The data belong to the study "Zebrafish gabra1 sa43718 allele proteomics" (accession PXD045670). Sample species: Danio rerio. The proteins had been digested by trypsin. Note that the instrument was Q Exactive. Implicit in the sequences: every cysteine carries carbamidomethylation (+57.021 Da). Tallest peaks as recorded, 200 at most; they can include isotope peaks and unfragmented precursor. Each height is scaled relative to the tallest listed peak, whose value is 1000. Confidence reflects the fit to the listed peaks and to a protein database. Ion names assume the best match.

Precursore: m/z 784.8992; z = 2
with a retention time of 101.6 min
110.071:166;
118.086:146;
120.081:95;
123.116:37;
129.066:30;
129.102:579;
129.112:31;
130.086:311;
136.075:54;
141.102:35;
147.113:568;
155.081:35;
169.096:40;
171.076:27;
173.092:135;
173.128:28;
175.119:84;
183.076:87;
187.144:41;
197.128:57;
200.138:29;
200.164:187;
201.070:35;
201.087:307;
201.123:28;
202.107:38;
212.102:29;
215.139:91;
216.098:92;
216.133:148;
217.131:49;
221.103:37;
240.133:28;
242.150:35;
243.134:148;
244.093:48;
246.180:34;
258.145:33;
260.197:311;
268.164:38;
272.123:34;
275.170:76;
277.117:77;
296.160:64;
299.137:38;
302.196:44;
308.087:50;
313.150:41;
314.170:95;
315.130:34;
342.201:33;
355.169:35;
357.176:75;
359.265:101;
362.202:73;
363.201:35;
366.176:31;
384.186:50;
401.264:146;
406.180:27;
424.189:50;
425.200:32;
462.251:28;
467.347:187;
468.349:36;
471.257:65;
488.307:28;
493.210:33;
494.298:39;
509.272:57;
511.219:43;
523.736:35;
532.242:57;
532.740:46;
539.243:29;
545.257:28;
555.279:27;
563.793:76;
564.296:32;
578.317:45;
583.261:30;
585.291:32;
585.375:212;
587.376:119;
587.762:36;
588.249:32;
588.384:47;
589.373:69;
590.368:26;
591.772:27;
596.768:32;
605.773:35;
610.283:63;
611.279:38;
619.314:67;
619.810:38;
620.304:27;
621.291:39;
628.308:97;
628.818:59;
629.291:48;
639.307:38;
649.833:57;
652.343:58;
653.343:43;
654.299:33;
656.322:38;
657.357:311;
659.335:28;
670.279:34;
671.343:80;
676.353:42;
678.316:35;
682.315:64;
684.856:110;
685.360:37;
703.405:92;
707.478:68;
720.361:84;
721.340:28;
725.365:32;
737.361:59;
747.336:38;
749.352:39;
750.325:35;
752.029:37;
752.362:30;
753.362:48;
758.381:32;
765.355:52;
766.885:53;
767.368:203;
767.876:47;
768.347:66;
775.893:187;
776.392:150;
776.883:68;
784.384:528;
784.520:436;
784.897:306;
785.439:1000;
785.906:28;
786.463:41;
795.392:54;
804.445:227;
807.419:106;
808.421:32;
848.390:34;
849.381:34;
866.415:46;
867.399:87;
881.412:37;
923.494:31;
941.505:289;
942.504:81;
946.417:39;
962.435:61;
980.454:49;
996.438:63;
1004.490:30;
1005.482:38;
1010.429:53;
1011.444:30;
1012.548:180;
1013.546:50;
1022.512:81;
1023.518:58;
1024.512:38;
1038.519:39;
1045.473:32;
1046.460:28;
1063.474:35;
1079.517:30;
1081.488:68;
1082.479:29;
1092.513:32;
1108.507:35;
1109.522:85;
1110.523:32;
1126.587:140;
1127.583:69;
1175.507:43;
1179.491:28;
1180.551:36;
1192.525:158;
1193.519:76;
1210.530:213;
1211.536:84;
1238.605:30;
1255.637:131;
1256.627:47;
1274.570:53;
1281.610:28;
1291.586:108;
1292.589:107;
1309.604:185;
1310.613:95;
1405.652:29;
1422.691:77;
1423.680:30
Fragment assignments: 147.11 = y1 +K, 260.20 = y2 +I, 359.27 = y3 +V, 488.31 = y4 +E, 703.41 = y6 +NT, 804.45 = y7 +T, 941.51 = y8 +H, 471.26 = y8 2+, 1012.55 = y9 +A, 1126.59 = y10 +N, 563.79 = y10 2+, 1255.64 = y11 +E, 628.31 = y11 2+, 684.86 = y12 2+ +L, 201.09 = b2 +EA, 314.17 = b3 +L, 765.36 = b7, 866.42 = b8 +T, 980.45 = b9 +N, 1081.49 = b10 +T, 1210.53 = b11 +E, 605.77 = b11 2+, 1309.60 = b12 +V, 1422.69 = b13 +I, 129.10 = y1-H2O, 130.09 = y1-NH3, 923.49 = y8-H2O, 462.25 = y8-H2O 2+, 555.28 = y10-NH3 2+, 1238.61 = y11-NH3, 619.31 = y11-H2O 2+, 676.35 = y12-NH3 2+, 183.08 = b2-H2O, 296.16 = b3-H2O, 425.20 = b4-H2O, 539.24 = b5-H2O, 610.28 = b6-H2O, 747.34 = b7-H2O, 848.39 = b8-H2O, 849.38 = b8-NH3, 962.44 = b9-H2O, 1063.47 = b10-H2O, 532.24 = b10-H2O 2+, 1192.53 = b11-H2O, 596.77 = b11-H2O 2+, 1291.59 = b12-H2O, 1405.65 = b13-NH3, 173.09 = a2, 737.36 = a7, 1281.61 = a12, 775.89 = precursor-H2O 2+, 784.90 = precursor 2+, 215.14 = internal LE-CO, 216.10 = internal TN, 243.13 = internal LE, 244.09 = internal EN, 315.13 = internal ENA, 342.20 = internal EVI, 357.18 = internal LEN, 110.07 = immonium H, 532.74 = b10-H2O 2+ M+1, 564.30 = y10 2+ M+1, 619.81 = y11-H2O 2+ M+1, 685.36 = y12 2+ M+1, 776.39 = precursor-H2O 2+ M+1, 942.50 = y8 M+1, 1013.55 = y9 M+1, 1127.58 = y10 M+1, 1193.52 = b11-H2O M+1, 1211.54 = b11 M+1, 1292.59 = b12-H2O M+1, 1310.61 = b12 M+1
Match: EALENAHTNTEVIK (0.99)
Molecular formula: C66H109N19O25
Calculated monoisotopic mass: 1567.7842 Da
Precursor error: -0.2 ppm
Explained intensity: 47%
Bonds covered: 12 of 13
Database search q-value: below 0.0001
Source protein: Charged multivesicular body protein 4b (chmp4b, Q7ZVC4)
Residues: 92-105
Observed mass: 1567.784 Da